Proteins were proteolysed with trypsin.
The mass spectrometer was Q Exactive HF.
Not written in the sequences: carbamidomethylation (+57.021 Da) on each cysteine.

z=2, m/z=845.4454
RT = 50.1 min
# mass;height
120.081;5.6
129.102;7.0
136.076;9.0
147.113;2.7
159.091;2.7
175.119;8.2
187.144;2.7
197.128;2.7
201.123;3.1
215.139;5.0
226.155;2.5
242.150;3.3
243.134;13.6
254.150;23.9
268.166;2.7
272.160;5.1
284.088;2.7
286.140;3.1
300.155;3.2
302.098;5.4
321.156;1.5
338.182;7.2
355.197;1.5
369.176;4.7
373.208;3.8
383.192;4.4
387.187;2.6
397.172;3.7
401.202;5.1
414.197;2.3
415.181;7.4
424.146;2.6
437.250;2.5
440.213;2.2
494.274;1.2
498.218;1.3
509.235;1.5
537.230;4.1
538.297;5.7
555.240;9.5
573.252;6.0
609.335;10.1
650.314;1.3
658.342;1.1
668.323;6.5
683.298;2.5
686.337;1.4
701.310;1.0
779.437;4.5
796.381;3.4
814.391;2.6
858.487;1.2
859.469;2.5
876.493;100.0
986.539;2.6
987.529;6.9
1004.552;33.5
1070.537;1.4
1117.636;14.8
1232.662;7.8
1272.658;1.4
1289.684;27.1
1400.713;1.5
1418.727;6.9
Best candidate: GTLEGDIQPGLATVYR
Confidence: 0.99
Competing matches: nothing close
PTMs: none | Elemental formula: C74H120N20O25 | Calculated mass: 1688.8733 Da | Mass error: +1.7 ppm | Share of listed intensity explained: 89% | Cleavages seen: 12 of 15 | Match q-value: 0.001 | Neutral mass: 1688.876 Da | Order not fixed by the main ion series: G1-L3, G10-L11
Ions assigned: 876.493 y8, 1004.552 y9, 1289.684 y12, 254.150 b3-H2O, 1117.636 y10, 243.134 int. LE, 609.335 y5, 555.240 b6-H2O, 136.076 Imm-Y, 175.119 y1, 1232.662 y11, 415.181 int. LEGD, 338.182 y2, 1418.727 y13, 987.529 y9-NH3, 668.323 b7-H2O, 573.252 b6, 538.297 y4, 302.098 int. EGD, 401.202 b4, 272.160 b3, 215.139 int. TL, 779.437 y7, 383.192 b4-H2O, 373.208 a4, 796.381 b8-H2O, 242.150 int. IQ, 300.155 int. LEG, 201.123 int. TV, 286.140 int. GDI, 268.166 int. PGL, 284.088 int. EGD-H2O, 187.144 int. TL-CO, 197.128 int. TL-H2O, 986.539 y9-H2O, 814.391 b8, 859.469 y8-NH3, 437.250 y3, 414.197 int. GDIQ, 440.213 b5-H2O, 321.156 y2-NH3, 1400.713 y13-H2O, 1272.658 y12-NH3, 686.337 b7, 858.487 y8-H2O, 658.342 a7